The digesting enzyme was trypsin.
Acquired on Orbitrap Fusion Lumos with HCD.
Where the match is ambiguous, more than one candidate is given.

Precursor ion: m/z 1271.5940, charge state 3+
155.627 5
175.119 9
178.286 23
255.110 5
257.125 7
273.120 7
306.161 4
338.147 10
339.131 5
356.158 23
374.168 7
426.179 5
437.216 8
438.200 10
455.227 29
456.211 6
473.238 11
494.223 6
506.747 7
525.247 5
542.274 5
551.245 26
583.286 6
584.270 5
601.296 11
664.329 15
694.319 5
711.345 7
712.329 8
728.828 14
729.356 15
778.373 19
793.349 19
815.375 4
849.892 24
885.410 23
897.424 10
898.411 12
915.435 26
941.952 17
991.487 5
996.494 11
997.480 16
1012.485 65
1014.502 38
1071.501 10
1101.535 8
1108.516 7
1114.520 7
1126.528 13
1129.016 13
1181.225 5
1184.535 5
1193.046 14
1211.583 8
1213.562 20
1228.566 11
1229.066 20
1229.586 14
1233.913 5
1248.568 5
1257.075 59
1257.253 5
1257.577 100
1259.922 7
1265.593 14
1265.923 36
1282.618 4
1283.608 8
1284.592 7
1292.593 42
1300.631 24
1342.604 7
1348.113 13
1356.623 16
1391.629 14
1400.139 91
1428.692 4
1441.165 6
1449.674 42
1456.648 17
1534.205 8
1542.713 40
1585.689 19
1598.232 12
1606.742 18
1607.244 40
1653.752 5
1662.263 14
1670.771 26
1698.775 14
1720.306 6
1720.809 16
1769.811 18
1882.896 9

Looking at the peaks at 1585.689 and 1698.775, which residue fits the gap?
Spacing 113.086 -> leucine or isoleucine (L/I), residue mass 113.084.

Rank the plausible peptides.
NGTTVQQWVSQAGAQDC(+57.02)VLALENESNPHNLGGMMR
P(correct): 99%
Competing matches: n/a

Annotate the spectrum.
y1: 175.119
b3-H2O: 255.110
internal QQ: 257.125
b3: 273.120
y2: 306.161
b4-H2O: 356.158
b4: 374.168
b5-H2O: 455.227
b5-NH3: 456.211
b5: 473.238
y4: 494.223
y9++: 506.747
internal VQQW: 542.274
y5: 551.245
b6-H2O: 583.286
b6-NH3: 584.270
b6: 601.296
y6: 664.329
b7-H2O: 711.345
b7-NH3: 712.329
y13++: 728.828
b7: 729.356
y7: 778.373
y14++: 793.349
y15++: 849.892
y16++: 885.410
b8-H2O: 897.424
b8-NH3: 898.411
b8: 915.435
y17++: 941.952
y18++: 991.487
b9-H2O: 996.494
b9-NH3: 997.480
y9: 1012.485
b9: 1014.502
y19++: 1071.501
b10: 1101.535
y10: 1126.528
y20++: 1129.016
y21-NH3++: 1184.535
y21++: 1193.046
b11-H2O: 1211.583
y11: 1213.562
y22++: 1228.566
y22++ M+1: 1229.066
b11: 1229.586
y23-NH3++: 1248.568
y23++: 1257.075
y23++ M+1: 1257.577
prec-H2O+++: 1265.593
prec-NH3+++: 1265.923
b12-H2O: 1282.618
b12-NH3: 1283.608
y24++: 1292.593
b12: 1300.631
y12: 1342.604
y25-NH3++: 1348.113
y25++: 1356.623
y26-NH3++: 1391.629
y26++: 1400.139
b14: 1428.692
y27-NH3++: 1441.165
y27++: 1449.674
y13: 1456.648
y28-NH3++: 1534.205
y28++: 1542.713
y14: 1585.689
y29-NH3++: 1598.232
y29++: 1606.742
y29++ M+1: 1607.244
y30-NH3++: 1662.263
y30++: 1670.771
y15: 1698.775
y31++: 1720.306
y31++ M+1: 1720.809
y16: 1769.811
y17: 1882.896

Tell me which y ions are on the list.
y1, y2, y4, y5, y6, y7, y9, y10, y11, y12, y13, y14, y15, y16, y17, y18, y19, y20, y21, y22, y23, y24, y25, y26, y27, y28, y29, y30 and y31.